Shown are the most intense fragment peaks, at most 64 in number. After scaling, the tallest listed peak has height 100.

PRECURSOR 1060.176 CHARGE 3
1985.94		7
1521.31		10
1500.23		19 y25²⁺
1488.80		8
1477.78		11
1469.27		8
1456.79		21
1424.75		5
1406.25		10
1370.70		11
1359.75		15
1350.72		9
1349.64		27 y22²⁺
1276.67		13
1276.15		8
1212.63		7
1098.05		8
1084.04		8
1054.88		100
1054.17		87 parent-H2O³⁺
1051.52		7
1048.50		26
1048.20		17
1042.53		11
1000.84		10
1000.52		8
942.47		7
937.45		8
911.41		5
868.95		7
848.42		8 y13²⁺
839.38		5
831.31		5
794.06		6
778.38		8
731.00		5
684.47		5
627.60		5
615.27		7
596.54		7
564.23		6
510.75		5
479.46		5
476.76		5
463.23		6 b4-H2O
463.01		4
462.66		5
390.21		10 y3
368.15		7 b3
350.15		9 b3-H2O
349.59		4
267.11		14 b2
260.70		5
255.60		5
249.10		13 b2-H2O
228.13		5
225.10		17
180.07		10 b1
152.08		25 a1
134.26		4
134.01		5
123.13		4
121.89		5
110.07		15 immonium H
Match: (+42.01)-HSTIFENLANKADRDQYELLC(+57.02)LDNTR - 90%
Elemental formula: C135H212N40O47S | Intensity explained: 33% | Backbone bonds with an ion: 6 of 25 | Species: Homo sapiens | Neutral mass: 3177.506 Da | Order taken from the database: F5-D13, R14-D23, N24-R26

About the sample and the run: Species of origin: Homo sapiens. Protein digestion was performed with trypsin. Fragmentation was carried out by HCD.